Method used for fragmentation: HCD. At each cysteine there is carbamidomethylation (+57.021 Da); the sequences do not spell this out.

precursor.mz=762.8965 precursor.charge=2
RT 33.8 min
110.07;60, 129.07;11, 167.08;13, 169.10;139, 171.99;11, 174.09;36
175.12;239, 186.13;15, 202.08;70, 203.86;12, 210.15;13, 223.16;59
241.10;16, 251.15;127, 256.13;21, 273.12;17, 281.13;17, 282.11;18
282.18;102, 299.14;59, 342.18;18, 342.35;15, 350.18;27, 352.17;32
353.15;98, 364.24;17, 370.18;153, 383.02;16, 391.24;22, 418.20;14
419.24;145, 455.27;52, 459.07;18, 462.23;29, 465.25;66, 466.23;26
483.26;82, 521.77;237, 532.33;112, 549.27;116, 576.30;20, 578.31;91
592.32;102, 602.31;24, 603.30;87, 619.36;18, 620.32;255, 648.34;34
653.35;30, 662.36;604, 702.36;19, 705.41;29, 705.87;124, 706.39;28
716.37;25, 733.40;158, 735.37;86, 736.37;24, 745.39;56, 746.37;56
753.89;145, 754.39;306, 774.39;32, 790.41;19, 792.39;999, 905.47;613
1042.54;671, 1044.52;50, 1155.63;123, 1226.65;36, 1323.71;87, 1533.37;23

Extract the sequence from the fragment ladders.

With m/z 762.8965 and charge 2+, the precursor has a neutral mass of 1523.778 Da.

y-ion series, C-terminus onward, starting at 19.018 (water plus a proton):
y1 175.12: +156.10 = R
y? 462.23: +287.11 = perhaps T + W (order unknown)
y? 549.27: +87.04 = S
y? 648.34: +99.07 = V
y? 735.37: +87.03 = S
y? 792.39: +57.02 = G
y? 905.47: +113.08 = L/I
y? 1042.54: +137.07 = H
y? 1155.63: +113.09 = L/I
y? 1226.65: +71.02 = A
y? 1323.71: +97.06 = P
Remaining mass between the last y ion and MH+: 201.08 = perhaps N + S (order unknown)

The b-ion series, read from the N-terminus, with a start of 1.007 (one proton):
b2 202.08: +201.07 = perhaps N + S (order unknown)
b3 299.14: +97.06 = P
b4 370.18: +71.04 = A
b5 483.26: +113.08 = L/I
b6 620.32: +137.06 = H
b7 733.40: +113.08 = L/I

Reading, N- to C-terminus: {201.07}PALHLGSVS{287.11}R (unresolved stretches are given as masses). Any L could be I.

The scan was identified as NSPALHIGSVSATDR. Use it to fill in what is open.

Gap 201.07 -> NS (201.075)
Gap 287.11 -> ATD (287.112)
Whole peptide: calculated 1523.769 Da, measured 1523.778.

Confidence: 99%
Fragment ions:
- y8, 792.39
- y10, 1042.54
- y9, 905.47
- y13^2+, 662.36
- p-NH3^2+, 754.39
- b6, 620.32
- y1, 175.12
- y10^2+, 521.77
- b7, 733.40
- b4, 370.18
- internal PALH, 419.24
- p-H2O^2+, 753.89
- internal PA, 169.10
- internal LH, 251.15
- y14^2+, 705.87
- y11, 1155.63
- y5, 549.27
- a6, 592.32
- internal PAL, 282.18
- b4-NH3, 353.15
- y11^2+, 578.31
- b6-NH3, 603.30
- y13, 1323.71
- y7, 735.37
- b5, 483.26
- b2, 202.08
- b5-H2O, 465.25
- imm(H), 110.07
- internal LH-CO, 223.16
- b3, 299.14
- a5, 455.27
- a2, 174.09
- y12, 1226.65
- y6, 648.34
- b4-H2O, 352.17
- y13-H2O^2+, 653.35
- y4, 462.23
- a7, 705.41
- b5-NH3, 466.23
- b7-NH3, 716.37
- b6-H2O, 602.31
- internal SPA, 256.13
- b3-NH3, 282.11
- a4, 342.18
- internal LHI, 364.24
- y2-NH3, 273.12
- b3-H2O, 281.13